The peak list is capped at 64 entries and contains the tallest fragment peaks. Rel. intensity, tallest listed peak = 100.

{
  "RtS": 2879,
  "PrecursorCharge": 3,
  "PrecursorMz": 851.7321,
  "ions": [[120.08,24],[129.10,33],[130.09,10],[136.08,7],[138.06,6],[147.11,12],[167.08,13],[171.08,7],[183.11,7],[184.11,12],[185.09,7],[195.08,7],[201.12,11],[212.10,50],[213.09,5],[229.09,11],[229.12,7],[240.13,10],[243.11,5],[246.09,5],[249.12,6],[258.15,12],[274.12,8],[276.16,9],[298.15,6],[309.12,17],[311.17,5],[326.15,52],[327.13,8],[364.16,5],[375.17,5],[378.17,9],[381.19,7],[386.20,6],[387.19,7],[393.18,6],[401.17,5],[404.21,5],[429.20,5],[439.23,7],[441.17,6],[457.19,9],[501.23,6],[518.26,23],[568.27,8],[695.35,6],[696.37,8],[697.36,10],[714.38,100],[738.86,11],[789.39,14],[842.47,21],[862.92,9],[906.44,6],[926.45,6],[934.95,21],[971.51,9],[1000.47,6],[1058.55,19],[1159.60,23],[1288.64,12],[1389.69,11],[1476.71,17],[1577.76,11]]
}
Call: IDPNNMGSFTSTETSEKPVNQEK (confidence 0.99)
Monoisotopic mass: 2552.1701 Da | Mass error: +1.7 ppm | Explained intensity: 83% | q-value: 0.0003 | From protein: Probable endolytic peptidoglycan transglycosylase RlpA (rlpA, Q73L35) | Organism: Treponema denticola | Stretches of unproven order: I1-D2, P3-N5, P18-V19
Fragment assignments: 147.11: y_1; 276.16: y_2; 404.21: y_3; 518.26: y_4; 714.38: y_6; 842.47: y_7; 971.51: y_8; 1058.55: y_9; 1159.60: y_10; 1288.64: y_11; 1389.69: y_12; 695.35: y_12^2+; 1476.71: y_13; 738.86: y_13^2+; 1577.76: y_14; 789.39: y_14^2+; 862.92: y_15^2+; 906.44: y_16^2+; 934.95: y_17^2+; 1000.47: y_18^2+; 229.12: b_2; 129.10: y_1-H2O; 130.09: y_1-NH3; 258.15: y_2-H2O; 386.20: y_3-H2O; 387.19: y_3-NH3; 501.23: y_4-NH3; 696.37: y_6-H2O; 697.36: y_6-NH3; 201.12: a_2; 184.11: internal PN-CO; 185.09: internal DP-CO; 212.10: internal PN; 213.09: internal DP; 229.09: internal NN; 243.11: internal NQ; 246.09: internal NM; 249.12: internal FT; 311.17: internal PVN; 326.15: internal PNN; 393.18: internal GSFT; 439.23: internal PVNQ; 441.17: internal DPNN; 457.19: internal PNNM; 568.27: internal PVNQE; 120.08: immonium F

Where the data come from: The sample material stems from Treponema denticola ATCC 35405. Peptides were produced with trypsin as the protease. Peptides were fragmented with HCD and the spectra were recorded on Q Exactive.